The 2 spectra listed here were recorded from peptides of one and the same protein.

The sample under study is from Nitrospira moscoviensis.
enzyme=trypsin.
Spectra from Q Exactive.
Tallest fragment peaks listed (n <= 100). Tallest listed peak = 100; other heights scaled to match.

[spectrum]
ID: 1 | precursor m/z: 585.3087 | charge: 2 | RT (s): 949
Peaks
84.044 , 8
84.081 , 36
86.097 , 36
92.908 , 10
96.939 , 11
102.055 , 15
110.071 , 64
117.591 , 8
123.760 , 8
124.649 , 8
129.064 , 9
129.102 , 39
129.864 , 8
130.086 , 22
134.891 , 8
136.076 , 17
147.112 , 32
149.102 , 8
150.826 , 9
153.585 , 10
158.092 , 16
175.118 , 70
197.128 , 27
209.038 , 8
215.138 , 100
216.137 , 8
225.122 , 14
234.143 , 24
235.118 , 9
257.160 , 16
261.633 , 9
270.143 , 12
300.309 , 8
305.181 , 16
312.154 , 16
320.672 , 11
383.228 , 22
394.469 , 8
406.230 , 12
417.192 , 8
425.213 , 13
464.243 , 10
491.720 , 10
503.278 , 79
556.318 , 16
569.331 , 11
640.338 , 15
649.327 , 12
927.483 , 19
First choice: ELSSLHPTASK
Match probability: 99%
Runners-up: none found
Labelled peaks: E-H2O immonium = 84.044, K-NH3 immonium = 84.081, L/I immonium = 86.097, a1 = 102.055, H immonium = 110.071, y1-H2O = 129.102, y1-NH3 = 130.086, y1 = 147.112, a2 = 215.138, y2-H2O = 216.137, b2-H2O = 225.122, y2 = 234.143, int HP = 235.118, int PTA = 270.143, y3 = 305.181, b3-H2O = 312.154, y6²⁺ = 320.672, y4 = 406.230, b4 = 417.192, int SSLH = 425.213, y9²⁺ = 464.243, y5 = 503.278, y6 = 640.338, b6-H2O = 649.327, y9 = 927.483

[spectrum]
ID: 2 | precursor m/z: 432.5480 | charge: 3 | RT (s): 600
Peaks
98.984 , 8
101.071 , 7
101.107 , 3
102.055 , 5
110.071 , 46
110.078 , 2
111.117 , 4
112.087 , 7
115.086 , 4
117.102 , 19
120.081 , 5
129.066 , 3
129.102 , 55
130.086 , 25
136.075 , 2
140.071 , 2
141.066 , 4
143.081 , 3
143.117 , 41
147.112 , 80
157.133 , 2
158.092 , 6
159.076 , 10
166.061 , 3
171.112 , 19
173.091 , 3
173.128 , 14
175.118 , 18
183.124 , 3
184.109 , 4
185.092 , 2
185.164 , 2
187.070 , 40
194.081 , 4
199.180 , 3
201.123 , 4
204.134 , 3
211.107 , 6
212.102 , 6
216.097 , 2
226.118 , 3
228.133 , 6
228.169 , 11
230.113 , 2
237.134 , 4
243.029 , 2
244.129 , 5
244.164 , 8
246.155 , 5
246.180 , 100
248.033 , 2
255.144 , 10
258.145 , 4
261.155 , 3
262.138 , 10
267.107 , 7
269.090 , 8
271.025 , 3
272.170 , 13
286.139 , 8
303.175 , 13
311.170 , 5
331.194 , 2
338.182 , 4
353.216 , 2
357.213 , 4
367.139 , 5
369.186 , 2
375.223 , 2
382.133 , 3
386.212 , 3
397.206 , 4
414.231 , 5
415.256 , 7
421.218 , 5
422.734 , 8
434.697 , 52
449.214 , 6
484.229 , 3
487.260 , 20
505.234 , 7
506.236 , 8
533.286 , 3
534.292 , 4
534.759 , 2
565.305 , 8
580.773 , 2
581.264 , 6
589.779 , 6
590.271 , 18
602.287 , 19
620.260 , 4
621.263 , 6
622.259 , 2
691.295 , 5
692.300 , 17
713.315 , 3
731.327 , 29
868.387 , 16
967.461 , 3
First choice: VQTVHEDTNPR
Match probability: 99%
Runners-up: none found
Labelled peaks: Q immonium = 101.071, E immonium = 102.055, H immonium = 110.071, R-NH3 immonium = 112.087, y1-NH3 = 158.092, y1 = 175.118, b2-NH3 = 211.107, b2 = 228.133, y2-NH3 = 255.144, y2 = 272.170, b3-H2O = 311.170, int TVH = 338.182, y3-NH3 = 369.186, int HED = 382.133, y3 = 386.212, y7²⁺ = 434.697, y8²⁺ = 484.229, y4 = 487.260, y9²⁺ = 534.759, b5 = 565.305, y10-H2O²⁺ = 589.779, y10-NH3²⁺ = 590.271, y5 = 602.287, y6-H2O = 713.315, y6 = 731.327, y7 = 868.387, y8 = 967.461
Looks chimeric with: GLADSDAGR, 2+, precursor 431.20. Ions: b2 = 171.112, y3 = 303.175, y5 = 505.234, y6 = 620.260, y7 = 691.295

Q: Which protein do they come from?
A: Carbamoyltransferase (NITMOv2_0344, A0A0K2G849).

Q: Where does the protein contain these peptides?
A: ELSSLHPTASK (113-123), VQTVHEDTNPR (529-539).

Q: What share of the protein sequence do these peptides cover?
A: Sequence coverage is 4% (22 of 615 residues).